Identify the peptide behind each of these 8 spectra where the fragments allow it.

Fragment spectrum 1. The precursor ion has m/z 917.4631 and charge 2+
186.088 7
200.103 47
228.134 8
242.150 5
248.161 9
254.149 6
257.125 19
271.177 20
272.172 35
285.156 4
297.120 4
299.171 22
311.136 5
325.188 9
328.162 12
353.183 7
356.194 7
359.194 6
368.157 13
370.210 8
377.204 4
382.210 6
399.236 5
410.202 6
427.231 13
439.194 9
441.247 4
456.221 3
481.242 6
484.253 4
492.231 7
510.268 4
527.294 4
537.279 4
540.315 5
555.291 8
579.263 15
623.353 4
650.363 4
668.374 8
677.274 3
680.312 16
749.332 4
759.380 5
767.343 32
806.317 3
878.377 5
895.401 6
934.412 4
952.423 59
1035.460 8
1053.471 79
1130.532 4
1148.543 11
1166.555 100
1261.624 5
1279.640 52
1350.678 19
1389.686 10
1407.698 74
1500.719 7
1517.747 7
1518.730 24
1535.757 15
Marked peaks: 248.161 is y2 +TK, 377.204 is y3 +E, 492.231 is y4 +D, 579.263 is y5 +S, 680.312 is y6 +T, 767.343 is y7 +S, 895.401 is y8 +Q, 952.423 is y9 +G, 1053.471 is y10 +T, 1166.555 is y11 +L, 1279.640 is y12 +I, 1350.678 is y13 +A, 1407.698 is y14 +G, 1535.757 is y15 +Q, 200.103 is b3 +GAA, 299.171 is b4 +V, 427.231 is b5 +Q, 484.253 is b6 +G, 555.291 is b7 +A, 668.374 is b8 +I, 359.194 is y3-H2O, 749.332 is y7-H2O, 878.377 is y8-NH3, 934.412 is y9-H2O, 1035.460 is y10-H2O, 1148.543 is y11-H2O, 1261.624 is y12-H2O, 1389.686 is y14-H2O, 1517.747 is y15-H2O, 1518.730 is y15-NH3, 759.380 is y15-H2O++, 410.202 is b5-NH3, 537.279 is b7-H2O, 650.363 is b8-H2O, 271.177 is a4, 399.236 is a5, 527.294 is a7, 186.088 is internal QG, 228.134 is internal VQ, 242.150 is internal AAV, 257.125 is internal QGA, 285.156 is internal VQG, 356.194 is internal AVQG, 370.210 is internal AAVQ
Putative peptide: GAAVQGAILTGQSTSDETK (99%)
Chemical formula: C75H128N22O31 | Share of listed intensity explained: 84% | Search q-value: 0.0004 | Observed mass: 1832.912 Da

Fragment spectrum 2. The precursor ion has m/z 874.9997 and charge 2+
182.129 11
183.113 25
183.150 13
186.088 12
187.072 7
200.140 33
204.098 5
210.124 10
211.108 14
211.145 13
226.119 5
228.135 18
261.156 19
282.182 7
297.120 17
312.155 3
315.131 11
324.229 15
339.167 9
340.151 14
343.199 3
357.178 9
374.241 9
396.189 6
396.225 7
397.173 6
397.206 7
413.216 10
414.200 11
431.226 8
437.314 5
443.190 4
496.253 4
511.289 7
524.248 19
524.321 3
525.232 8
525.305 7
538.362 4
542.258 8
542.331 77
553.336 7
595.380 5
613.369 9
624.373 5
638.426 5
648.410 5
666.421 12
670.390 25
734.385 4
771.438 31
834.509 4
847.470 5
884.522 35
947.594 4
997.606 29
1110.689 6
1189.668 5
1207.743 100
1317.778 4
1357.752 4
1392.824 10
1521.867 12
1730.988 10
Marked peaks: 261.156 is y2 +NK, 374.241 is y3 +I, 542.331 is y5 +PA, 613.369 is y6 +A, 670.390 is y7 +G, 771.438 is y8 +T, 884.522 is y9 +L, 997.606 is y10 +I, 1110.689 is y11 +I, 1207.743 is y12 +P, 1392.824 is y14 +GQ, 1521.867 is y15 +E, 228.135 is b2 +QV, 357.178 is b3 +E, 414.200 is b4 +G, 542.258 is b5 +Q, 525.305 is y5-NH3, 210.124 is b2-H2O, 211.108 is b2-NH3, 339.167 is b3-H2O, 340.151 is b3-NH3, 396.189 is b4-H2O, 397.173 is b4-NH3, 524.248 is b5-H2O, 525.232 is b5-NH3, 734.385 is b7-H2O, 847.470 is b8-H2O, 1189.668 is b12-H2O, 1357.752 is b14-H2O, 200.140 is a2, 183.150 is internal PI-CO, 186.088 is internal GQ, 187.072 is internal EG, 211.145 is internal PI, 226.119 is internal QP, 282.182 is internal PAI, 297.120 is internal EGQ-H2O, 315.131 is internal EGQ, 324.229 is internal PII, 343.199 is internal LTGA, 396.225 is internal GQPI, 437.314 is internal PIIL, 538.362 is internal PIILT, 595.380 is internal PIILTG
Putative peptide: QVEGQPIILTGAPAINK (99%)
Chemical formula: C78H133N21O24 | Share of listed intensity explained: 83% | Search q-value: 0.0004 | Observed mass: 1747.985 Da

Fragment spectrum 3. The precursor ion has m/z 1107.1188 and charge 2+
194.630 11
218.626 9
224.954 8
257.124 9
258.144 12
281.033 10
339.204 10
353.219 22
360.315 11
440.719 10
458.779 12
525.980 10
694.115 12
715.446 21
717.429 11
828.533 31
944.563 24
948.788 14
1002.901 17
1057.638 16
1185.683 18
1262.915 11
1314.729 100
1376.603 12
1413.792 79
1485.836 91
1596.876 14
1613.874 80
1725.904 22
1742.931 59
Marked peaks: 715.446 is y7, 828.533 is y8 +I, 1185.683 is y11 +EID, 1314.729 is y12 +E, 1413.792 is y13 +V, 1613.874 is y15 +EA, 353.219 is b4-H2O, 258.144 is internal GVT
Putative peptide: IGVTVQEAVEEIDIGGVTLLR as its M+2 isotope (90%)
Chemical formula: C97H167N25O33 | Share of listed intensity explained: 47% | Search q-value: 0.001 | Observed mass: 2212.223 Da (M+2 peak)

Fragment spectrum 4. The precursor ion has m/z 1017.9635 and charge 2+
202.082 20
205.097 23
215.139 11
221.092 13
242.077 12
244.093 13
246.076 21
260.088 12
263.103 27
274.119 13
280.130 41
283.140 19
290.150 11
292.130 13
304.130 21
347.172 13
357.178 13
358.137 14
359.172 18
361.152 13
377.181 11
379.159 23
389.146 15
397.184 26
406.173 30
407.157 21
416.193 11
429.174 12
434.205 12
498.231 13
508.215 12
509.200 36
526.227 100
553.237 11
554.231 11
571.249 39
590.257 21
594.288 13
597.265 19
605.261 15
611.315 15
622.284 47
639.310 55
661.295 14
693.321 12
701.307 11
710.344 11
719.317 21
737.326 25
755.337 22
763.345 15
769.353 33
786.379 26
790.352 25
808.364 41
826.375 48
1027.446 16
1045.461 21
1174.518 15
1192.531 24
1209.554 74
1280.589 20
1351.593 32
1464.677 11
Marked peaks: 280.130 is y2 +NF, 571.249 is y5 +FGS, 1209.554 is y11, 1280.589 is y12 +A, 290.150 is b3 +AAF, 347.172 is b4 +G, 434.205 is b5 +S, 755.337 is b8 +SSF, 826.375 is b9 +A, 1351.593 is b14, 1464.677 is b15 +L, 263.103 is y2-NH3, 406.173 is y4-H2O, 407.157 is y4-NH3, 553.237 is y5-H2O, 554.231 is y5-NH3, 1192.531 is y11-NH3, 416.193 is b5-H2O, 590.257 is b7-H2O, 737.326 is b8-H2O, 808.364 is b9-H2O, 274.119 is internal FGS-H2O, 283.140 is internal PAN, 292.130 is internal FGS, 357.178 is internal NEL, 358.137 is internal NNE, 379.159 is internal FGSS, 397.184 is internal PANN, 429.174 is internal ANNE, 526.227 is internal PANNE, 639.310 is internal PANNEL
Putative peptide: AAFGSSSFAPANNELFGSNF (90%)
Chemical formula: C92H127N23O30 | Share of listed intensity explained: 58% | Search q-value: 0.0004 | Observed mass: 2033.912 Da

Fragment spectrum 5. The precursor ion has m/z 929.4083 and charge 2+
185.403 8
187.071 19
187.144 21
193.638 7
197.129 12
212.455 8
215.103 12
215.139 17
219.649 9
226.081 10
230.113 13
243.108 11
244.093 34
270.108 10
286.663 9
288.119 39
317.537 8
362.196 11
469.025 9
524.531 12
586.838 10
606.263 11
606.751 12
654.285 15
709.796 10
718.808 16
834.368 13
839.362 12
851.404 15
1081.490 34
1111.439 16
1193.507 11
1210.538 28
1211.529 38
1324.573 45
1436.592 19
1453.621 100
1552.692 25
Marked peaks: 215.139 is b2 +LT, 851.404 is b7, 1081.490 is b9 +TE, 1210.538 is b10 +E, 1324.573 is b11 +N, 1453.621 is b12 +E, 1552.692 is b13 +V, 834.368 is b14++ +D, 288.119 is y3-H2O, 197.129 is b2-H2O, 1193.507 is b10-NH3, 654.285 is b11-NH3++, 1436.592 is b12-NH3, 718.808 is b12-NH3++, 187.144 is a2, 187.071 is internal DA, 215.103 is internal VD, 226.081 is internal EN-H2O, 230.113 is internal TQ, 243.108 is internal QN, 244.093 is internal EN
Putative peptide: LTQNQEHTEENEVDAT (99%)
Chemical formula: C74H116N22O34 | Share of listed intensity explained: 72% | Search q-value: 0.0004 | Observed mass: 1856.802 Da

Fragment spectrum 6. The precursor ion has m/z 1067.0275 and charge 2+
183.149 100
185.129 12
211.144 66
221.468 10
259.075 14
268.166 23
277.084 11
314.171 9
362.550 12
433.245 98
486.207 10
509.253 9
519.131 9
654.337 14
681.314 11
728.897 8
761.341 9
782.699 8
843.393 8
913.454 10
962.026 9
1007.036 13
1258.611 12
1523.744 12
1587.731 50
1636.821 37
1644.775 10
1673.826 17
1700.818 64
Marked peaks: 433.245 is y4, 185.129 is b2 +AI, 314.171 is b3 +E, 1587.731 is b14, 1700.818 is b15 +I, 843.393 is b8-H2O, 1636.821 is b15-CH4SO, 268.166 is internal PIG
Putative peptide: AIEM[+15.9949]EGLTWGAHQFIPIGF (60%)
Observed mass: 2132.040 Da

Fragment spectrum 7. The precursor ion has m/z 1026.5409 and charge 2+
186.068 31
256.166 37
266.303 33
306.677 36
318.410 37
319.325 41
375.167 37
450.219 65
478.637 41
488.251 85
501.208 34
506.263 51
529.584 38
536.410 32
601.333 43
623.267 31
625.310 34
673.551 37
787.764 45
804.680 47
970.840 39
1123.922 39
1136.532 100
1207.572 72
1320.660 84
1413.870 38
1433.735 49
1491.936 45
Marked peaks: 450.219 is y4, 1136.532 is y10, 1207.572 is y11 +A, 1320.660 is y12 +L, 1433.735 is y13 +I, 506.263 is b5, 488.251 is b5-H2O, 601.333 is b6-H2O, 256.166 is internal AAL
Putative peptide: LSYAALILADSEIEISSEK (90%)
Chemical formula: C91H150N20O33 | Share of listed intensity explained: 45% | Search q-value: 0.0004 | Observed mass: 2051.067 Da

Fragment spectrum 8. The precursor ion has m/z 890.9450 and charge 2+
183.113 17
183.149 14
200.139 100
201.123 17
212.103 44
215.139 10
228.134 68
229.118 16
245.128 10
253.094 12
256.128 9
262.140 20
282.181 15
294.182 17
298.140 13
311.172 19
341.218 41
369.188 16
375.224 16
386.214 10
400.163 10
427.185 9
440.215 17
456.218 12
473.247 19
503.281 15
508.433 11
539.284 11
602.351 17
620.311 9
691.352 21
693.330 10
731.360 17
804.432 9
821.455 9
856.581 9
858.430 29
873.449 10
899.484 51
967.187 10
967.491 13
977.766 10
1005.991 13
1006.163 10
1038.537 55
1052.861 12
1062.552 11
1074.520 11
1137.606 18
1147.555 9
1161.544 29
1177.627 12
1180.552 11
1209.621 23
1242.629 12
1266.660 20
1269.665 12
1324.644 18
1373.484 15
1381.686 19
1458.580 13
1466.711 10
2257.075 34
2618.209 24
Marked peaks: 386.214 is y3 +PNR, 473.247 is y4 +S, 620.311 is y5 +F, 691.352 is y6 +A, 804.432 is y7 +L, 1038.537 is y9 +FS, 1137.606 is y10 +V, 1381.686 is y12 +DE, 201.123 is b2 +LS, 369.188 is y3-NH3, 456.218 is y4-NH3, 873.449 is y8-H2O, 183.113 is b2-H2O
Putative peptide: LSAQDEVFSLAFSPNR (99%)
Chemical formula: C79H121N21O26 | Share of listed intensity explained: 19% | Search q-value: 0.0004 | Observed mass: 1779.875 Da

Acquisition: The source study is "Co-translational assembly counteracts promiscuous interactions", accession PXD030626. Sample source (organism): Saccharomyces cerevisiae. Strep-Tactin affinity pull-down eluates reduced (TCEP), alkylated (IAA), S-trap tryptic digestion, OASIS desalting; nano-LC C18 (50 cm) 90 min gradient, data-dependent HCD on Orbitrap Fusion Lumos. Digestion enzyme: trypsin. The mass spectrometer was Orbitrap Fusion Lumos. Multiply charged fragments may be listed at their singly charged m/z, since the data were charge-deconvoluted.